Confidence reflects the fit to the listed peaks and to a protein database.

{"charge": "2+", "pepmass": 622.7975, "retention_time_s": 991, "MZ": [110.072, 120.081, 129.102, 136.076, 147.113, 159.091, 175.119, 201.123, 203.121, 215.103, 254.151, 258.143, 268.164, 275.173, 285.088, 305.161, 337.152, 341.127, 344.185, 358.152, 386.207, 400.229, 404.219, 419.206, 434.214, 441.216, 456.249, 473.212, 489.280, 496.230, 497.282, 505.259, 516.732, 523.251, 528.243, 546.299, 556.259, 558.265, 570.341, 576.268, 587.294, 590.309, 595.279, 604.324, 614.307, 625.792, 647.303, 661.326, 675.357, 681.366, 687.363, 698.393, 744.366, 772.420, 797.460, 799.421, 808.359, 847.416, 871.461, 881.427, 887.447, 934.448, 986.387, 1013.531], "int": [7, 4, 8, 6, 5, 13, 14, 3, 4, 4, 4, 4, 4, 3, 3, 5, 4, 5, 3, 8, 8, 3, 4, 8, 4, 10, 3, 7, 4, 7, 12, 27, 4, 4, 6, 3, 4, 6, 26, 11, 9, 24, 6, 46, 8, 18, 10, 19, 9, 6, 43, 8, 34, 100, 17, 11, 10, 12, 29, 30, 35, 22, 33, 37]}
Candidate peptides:
1) NGWDPAVTEQK [0.99]
Modified residues: none
Chemical formula: C54H81N15O19
Calculated monoisotopic mass: 1243.5833 Da
Precursor mass error: -2.3 ppm
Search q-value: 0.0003
Source protein: Sterol 14-demethylase (PPAR00522_LOCUS5680, A0A7S0UU60)
Protein positions: 310-320
Measured neutral mass: 1243.580 Da
Order taken from the database: N1-W3
What each peak is: {"y7": 772.420, "y5": 604.324, "y8": 887.447, "y4": 505.259, "W immonium": 159.091, "y6": 675.357, "y5-NH3": 587.294, "b3": 358.152, "y3-H2O": 386.207, "y1-H2O": 129.102, "b3-NH3": 341.127, "y1": 147.113, "int. PAV": 268.164, "y3": 404.219, "y2-NH3": 258.143, "y2": 275.173}

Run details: The sample was obtained from Polytomella sp. SAG 198.80. Sample details: strain: SAG 198.80; material: cells; medium: HBP medium with butyrate (1 gC/L); time: exponential growth phase. Protease: trypsin. These spectra were measured on Q Exactive HF.